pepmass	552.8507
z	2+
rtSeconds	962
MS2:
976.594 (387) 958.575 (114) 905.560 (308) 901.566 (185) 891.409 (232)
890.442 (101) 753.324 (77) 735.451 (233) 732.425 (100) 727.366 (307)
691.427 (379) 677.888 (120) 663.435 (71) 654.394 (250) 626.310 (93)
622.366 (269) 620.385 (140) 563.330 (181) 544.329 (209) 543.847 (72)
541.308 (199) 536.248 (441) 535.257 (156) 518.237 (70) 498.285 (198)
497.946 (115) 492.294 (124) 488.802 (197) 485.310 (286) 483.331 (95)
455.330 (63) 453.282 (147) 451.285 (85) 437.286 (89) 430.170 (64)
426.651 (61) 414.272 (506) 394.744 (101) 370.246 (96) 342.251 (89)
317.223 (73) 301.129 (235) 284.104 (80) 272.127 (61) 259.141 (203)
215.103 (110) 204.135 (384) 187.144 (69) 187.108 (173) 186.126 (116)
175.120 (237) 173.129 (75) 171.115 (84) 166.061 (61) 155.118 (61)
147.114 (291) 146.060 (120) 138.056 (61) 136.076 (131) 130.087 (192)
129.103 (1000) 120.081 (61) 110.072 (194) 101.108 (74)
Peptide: KAGIIHAPIGK
Est. probability: 0.99
PTMs: none
Theoretical neutral mass: 1103.6815 Da
Mass error: +4.8 ppm
Bonds covered: 9 of 10
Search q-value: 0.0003
Peptide ends: one end was not made by the enzyme
Residues the ladder does not order: G3-I4
Fragment ions: 101.108: a1; 110.072: immonium H; 129.103: y1-H2O; 130.087: y1-NH3; 147.114: y1; 171.115: int. GI; 186.126: y2-H2O; 187.108: y2-NH3; 204.135: y2; 317.223: y3; 342.251: a4; 370.246: b4; 394.744: b8 2+; 414.272: y4; 451.285: b9 2+; 453.282: y9 2+; 483.331: b5; 485.310: y5; 488.802: y10 2+; 543.847: prec-H2O 2+; 544.329: prec-NH3 2+; 620.385: b6; 622.366: y6; 663.435: a7; 691.427: b7; 735.451: y7; 901.566: b9; 905.560: y9; 958.575: b10; 976.594: y10

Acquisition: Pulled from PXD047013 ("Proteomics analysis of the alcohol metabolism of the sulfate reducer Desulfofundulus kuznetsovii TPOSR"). The sample analysed here came from Desulfofundulus sp. TPOSR. Recorded for this sample: strain: TPOSR (DSM 110707); genome: GCF_011393055.1; material: cells; treatment: lactate (20 mM) as electron donor; time: mid-exponential phase. Digestion: trypsin. Mass spectrometer Orbitrap Exploris 480, fragmentation HCD.